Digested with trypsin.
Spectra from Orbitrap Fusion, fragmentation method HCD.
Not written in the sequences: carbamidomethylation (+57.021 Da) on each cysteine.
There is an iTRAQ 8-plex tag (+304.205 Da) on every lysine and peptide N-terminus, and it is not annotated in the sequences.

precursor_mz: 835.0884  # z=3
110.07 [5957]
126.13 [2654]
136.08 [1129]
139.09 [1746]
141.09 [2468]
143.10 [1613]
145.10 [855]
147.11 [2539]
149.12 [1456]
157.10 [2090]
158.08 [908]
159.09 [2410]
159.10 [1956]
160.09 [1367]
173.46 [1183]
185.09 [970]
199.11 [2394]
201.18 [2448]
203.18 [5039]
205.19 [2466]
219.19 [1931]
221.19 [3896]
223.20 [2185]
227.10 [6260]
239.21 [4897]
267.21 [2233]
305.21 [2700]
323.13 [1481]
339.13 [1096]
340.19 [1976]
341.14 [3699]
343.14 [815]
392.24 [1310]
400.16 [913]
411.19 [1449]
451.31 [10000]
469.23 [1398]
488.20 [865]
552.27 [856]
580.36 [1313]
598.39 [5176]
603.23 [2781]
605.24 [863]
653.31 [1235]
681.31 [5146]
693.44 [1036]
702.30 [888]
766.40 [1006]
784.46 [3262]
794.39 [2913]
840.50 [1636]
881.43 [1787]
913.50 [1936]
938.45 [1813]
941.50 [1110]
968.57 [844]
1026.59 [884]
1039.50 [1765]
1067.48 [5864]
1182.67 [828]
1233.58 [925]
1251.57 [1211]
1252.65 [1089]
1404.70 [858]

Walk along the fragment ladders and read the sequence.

Given a precursor m/z of 835.0884 and a charge of 3+, the neutral mass equals 2502.243 Da.

y ladder, starting at 19.018 for water plus a proton, read from the C-terminus:
y1 451.31: +432.29 = K(+304.21)
y2 598.39: +147.08 = F
y3 784.46: +186.07 = W
y4 913.50: +129.04 = E
y5 1026.59: +113.09 = L/I
MH+ exceeds the last y ion by 1476.66, corresponding to a gap that this step does not resolve

b ladder, starting at 1.007 for a proton, read from the N-terminus:
b1 392.24: +391.23 = S with the terminal +304.21
b2 552.27: +160.03 = C(+57.02)
b3 681.31: +129.04 = E
b4 794.39: +113.08 = L/I
b5 881.43: +87.04 = S
b6 938.45: +57.02 = G
b7 1067.48: +129.03 = E
b9 1251.57: +184.09 = a mass that would fit P + S

Across the two ladders, b 1251.57 to the complement of y 1026.59: 226.10 = a mass that would fit E + P

What the steps support is SCELSGE<184.09><226.10>LEWFK; they leave the rest open. Read L as L or I.

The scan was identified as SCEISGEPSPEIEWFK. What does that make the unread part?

PS accounts for the 184.09 gap (calc. 184.085).
PE accounts for the 226.10 gap (calc. 226.095).
Its calculated mass is 2502.256 Da, and the precursor gives 2502.243.

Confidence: confident
Ions assigned: W immonium (159.09) | b1 (392.24) | y1 (451.31) | b2 (552.27) | y2 (598.39) | a3 (653.31) | b3 (681.31) | a4 (766.40) | y3 (784.46) | b4 (794.39) | b5 (881.43) | y4 (913.50) | b6 (938.45) | y5 (1026.59) | a7 (1039.50) | b7 (1067.48) | b9-H2O (1233.58) | b9 (1251.57) | y7 (1252.65)